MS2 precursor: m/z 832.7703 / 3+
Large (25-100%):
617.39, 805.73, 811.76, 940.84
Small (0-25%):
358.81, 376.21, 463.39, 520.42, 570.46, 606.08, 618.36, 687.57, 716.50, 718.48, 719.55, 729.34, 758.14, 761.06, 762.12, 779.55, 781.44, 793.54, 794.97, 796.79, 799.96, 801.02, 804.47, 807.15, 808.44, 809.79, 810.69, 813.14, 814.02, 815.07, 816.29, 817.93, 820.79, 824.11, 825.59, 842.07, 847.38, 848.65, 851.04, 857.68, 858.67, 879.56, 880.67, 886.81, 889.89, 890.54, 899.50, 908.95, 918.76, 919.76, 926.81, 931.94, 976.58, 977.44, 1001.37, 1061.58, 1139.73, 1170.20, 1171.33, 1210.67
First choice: [+229.1629]-K[+229.1629]EYPYAYM[+15.9949]EETPGSK[+229.1629] (0.99)
Elemental formula: C105[13C]12H177N20[15N]3O34S | Calculated mass: 2495.2863 Da | Mass error: +1.1 ppm | Source protein: Acetolactate synthase catalytic subunit, mitochondrial (ILV2, P07342) | Location: 456-470 | Species: Saccharomyces cerevisiae | Observed mass: 2495.289 Da | Order not shown by the fragments: K1-E2, P4-Y5, M8-E9
Matched peaks: 940.84 -> b11^2, 617.39 -> y4, 718.48 -> y5, 618.36 -> y4 M+1, 761.06 -> y11^2 or b8^2, 889.89 -> b10^2, 606.08 -> b6^2, 687.57 -> b7^2, 570.46 -> b5^2, 847.38 -> y6, 825.59 -> b9^2, 520.42 -> y3, 1139.73 -> b5, 879.56 -> b3, 716.50 -> b2, 1210.67 -> b6, 719.55 -> y5 M+1, 376.21 -> y1, 463.39 -> y2

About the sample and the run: The sample originates from Saccharomyces cerevisiae. Experimental condition: run type: fraction series; method: TMT 2-plex, multinotch SPS-MS3, Orbitrap Fusion; fraction: super-fraction 3. The fragment scans are low resolution (about ±0.5 m/z).